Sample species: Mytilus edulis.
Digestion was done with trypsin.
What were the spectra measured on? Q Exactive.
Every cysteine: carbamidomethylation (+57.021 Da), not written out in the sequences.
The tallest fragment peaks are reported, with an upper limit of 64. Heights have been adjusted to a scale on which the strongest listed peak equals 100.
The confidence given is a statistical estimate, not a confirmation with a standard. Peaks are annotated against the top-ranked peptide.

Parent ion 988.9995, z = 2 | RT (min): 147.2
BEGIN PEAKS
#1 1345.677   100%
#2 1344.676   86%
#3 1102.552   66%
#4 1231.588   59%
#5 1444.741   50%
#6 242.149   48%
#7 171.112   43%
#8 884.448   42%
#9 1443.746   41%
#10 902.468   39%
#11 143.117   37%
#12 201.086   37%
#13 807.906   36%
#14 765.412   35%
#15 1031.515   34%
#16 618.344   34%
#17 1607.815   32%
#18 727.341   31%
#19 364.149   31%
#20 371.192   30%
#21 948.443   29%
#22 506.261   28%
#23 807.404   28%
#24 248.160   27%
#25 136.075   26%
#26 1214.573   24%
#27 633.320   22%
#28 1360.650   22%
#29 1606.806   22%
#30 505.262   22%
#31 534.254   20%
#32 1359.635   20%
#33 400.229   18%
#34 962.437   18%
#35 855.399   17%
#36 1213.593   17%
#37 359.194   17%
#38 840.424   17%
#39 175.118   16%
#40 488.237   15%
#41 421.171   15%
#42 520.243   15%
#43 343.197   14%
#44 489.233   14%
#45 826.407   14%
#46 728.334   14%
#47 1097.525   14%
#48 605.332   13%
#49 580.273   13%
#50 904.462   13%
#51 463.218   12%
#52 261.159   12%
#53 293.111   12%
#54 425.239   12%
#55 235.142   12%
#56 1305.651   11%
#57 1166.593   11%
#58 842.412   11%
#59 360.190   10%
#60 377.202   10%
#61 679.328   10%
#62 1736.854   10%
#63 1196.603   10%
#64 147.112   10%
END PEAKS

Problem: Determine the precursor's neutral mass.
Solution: Taking the proton mass 1.00728 off the m/z and then multiplying by 2 gives 1975.984 Da.

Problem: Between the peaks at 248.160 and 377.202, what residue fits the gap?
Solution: That is a gap of 129.042, so it matches glutamate (E) (residue mass 129.043).

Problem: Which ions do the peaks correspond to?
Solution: [(147.11, "y1 +K"), (248.16, "y2 +T"), (377.20, "y3 +E"), (505.26, "y4 +Q"), (618.34, "y5 +L"), (765.41, "y6 +F"), (902.47, "y7 +H"), (1031.52, "y8 +E"), (1102.55, "y9 +A"), (1231.59, "y10 +E"), (1344.68, "y11 +L"), (1443.75, "y12 +V"), (1606.81, "y13 +Y"), (171.11, "b2 +GI"), (242.15, "b3 +A"), (371.19, "b4 +E"), (534.25, "b5 +Y"), (633.32, "b6 +V"), (359.19, "y3-H2O"), (488.24, "y4-NH3"), (884.45, "y7-H2O"), (1213.59, "y10-H2O"), (1214.57, "y10-NH3"), (143.12, "a2"), (343.20, "a4"), (506.26, "a5"), (201.09, "internal AE"), (261.16, "internal FL"), (293.11, "internal EY"), (364.15, "internal AEY"), (463.22, "internal AEYV"), (136.08, "imm. Y"), (1345.68, "y11 isotope"), (1444.74, "y12 isotope"), (1607.82, "y13 isotope")]

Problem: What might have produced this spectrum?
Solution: GIAEYVLEAEHFLQETK (confident, 99%)

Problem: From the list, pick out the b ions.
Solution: b2, b3, b4, b5 and b6.